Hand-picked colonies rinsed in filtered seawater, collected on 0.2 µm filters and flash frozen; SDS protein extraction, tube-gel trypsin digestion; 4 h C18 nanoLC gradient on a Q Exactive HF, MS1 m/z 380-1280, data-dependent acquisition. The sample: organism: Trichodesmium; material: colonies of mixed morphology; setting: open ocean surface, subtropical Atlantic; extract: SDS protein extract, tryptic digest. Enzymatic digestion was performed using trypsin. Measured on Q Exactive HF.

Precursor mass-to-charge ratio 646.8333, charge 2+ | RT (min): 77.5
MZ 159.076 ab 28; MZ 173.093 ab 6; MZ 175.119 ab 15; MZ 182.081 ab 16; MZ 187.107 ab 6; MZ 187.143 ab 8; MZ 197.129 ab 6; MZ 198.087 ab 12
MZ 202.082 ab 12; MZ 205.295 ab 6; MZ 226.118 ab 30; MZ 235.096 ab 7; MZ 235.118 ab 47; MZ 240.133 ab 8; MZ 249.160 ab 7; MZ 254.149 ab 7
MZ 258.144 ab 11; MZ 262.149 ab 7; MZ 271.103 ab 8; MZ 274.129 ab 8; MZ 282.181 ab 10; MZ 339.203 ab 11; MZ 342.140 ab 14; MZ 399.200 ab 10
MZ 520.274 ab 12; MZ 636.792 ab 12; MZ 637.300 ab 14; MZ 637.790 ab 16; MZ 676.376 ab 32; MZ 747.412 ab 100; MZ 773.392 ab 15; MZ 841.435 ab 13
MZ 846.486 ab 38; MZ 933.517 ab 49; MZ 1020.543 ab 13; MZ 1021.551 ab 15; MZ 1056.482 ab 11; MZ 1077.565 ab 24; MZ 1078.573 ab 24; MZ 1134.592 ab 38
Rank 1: ASGGSSVARPQLY (confident, 99%)
Modified residues: none; Elemental formula: C55H89N17O19; Monoisotopic mass: 1291.6521 Da; Intensity explained: 70%; Precursor neutral mass: 1291.652 Da; Residues whose order the peaks leave open: A1-S2, P10-L12
Peak annotations:
747.412  y6
933.517  y8
1134.592  y11
846.486  y7
676.376  y5
226.118  internal PQ
159.076  b2
1078.573  y10+i
1077.565  y10
182.081  y1
773.392  b9
1021.551  y9+i
342.140  b5-H2O
1020.543  y9
520.274  y4
202.082  internal SGG
198.087  b3-H2O
258.144  internal SVA
339.203  internal PQL
240.133  internal SVA-H2O
187.107  internal SV